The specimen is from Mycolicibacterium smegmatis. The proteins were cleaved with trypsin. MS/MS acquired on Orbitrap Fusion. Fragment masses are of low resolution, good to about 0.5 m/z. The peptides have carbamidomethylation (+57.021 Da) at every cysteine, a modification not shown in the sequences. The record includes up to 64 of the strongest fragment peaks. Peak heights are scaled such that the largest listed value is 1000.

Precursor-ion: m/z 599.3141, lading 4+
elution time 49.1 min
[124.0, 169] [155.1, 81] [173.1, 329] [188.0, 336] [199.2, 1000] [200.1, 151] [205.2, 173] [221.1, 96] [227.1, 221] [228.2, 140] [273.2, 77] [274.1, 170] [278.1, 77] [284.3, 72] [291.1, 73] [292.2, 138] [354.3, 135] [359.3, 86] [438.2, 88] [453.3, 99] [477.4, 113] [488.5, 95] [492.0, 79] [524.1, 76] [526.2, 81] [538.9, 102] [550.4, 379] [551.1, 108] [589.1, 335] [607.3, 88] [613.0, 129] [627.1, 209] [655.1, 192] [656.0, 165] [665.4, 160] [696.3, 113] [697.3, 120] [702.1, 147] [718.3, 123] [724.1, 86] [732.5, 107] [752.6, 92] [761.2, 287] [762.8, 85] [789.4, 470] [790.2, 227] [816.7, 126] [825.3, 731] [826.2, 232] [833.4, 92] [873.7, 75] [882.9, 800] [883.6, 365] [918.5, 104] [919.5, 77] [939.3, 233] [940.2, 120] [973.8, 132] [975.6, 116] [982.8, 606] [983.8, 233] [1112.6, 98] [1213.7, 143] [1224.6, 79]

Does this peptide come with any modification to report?
Yes, the peptide has oxidation on M4.

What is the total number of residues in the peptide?
The peptide is 23 residues long.

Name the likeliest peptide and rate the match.
#1 LLGM[Oxidation]SLDAGGHLTHGFRPNISGK, 99%

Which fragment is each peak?
291.1 (y3), 918.5 (y8), 975.6 (y9), 488.5 (y9^2), 1112.6 (y10), 1213.7 (y11), 607.3 (y11^2), 732.5 (y13^2), 789.4 (y15^2), 825.3 (y16^2), 550.4 (y16^3), 882.9 (y17^2), 589.1 (y17^3), 982.8 (y19^2), 227.1 (b2), 284.3 (b3), 273.2 (y3-H2O), 274.1 (y3-NH3), 873.7 (y17-H2O^2), 199.2 (a2), 761.2 (y14^2 or y22^3), 939.3 (y18^2 or b18^2), 919.5 (y8 13C)